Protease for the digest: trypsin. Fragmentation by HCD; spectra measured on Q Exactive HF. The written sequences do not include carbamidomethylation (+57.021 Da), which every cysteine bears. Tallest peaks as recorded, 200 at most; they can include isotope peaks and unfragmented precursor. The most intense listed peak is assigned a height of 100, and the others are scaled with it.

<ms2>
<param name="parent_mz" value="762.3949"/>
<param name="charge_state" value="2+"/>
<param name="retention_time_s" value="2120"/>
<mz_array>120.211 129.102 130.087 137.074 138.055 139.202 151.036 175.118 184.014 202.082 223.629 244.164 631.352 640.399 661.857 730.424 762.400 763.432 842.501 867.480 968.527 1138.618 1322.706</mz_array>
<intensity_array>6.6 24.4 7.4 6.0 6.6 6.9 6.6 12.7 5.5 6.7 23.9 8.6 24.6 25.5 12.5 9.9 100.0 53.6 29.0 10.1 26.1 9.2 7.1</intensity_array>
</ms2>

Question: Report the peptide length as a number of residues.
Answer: Peptide length = 15 residues.

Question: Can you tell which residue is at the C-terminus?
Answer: Arginine, symbol R.

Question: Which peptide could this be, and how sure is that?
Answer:
* NSPSGITHVIASNAR (99%)

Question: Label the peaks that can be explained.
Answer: 175.118 = y1, 202.082 = b2, 631.352 = y6, 661.857 = y13++, 730.424 = y7, 762.400 = precursor++, 867.480 = y8, 968.527 = y9, 1138.618 = y11, 1322.706 = y13

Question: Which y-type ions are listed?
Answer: y1, y6, y7, y8, y9, y11 and y13.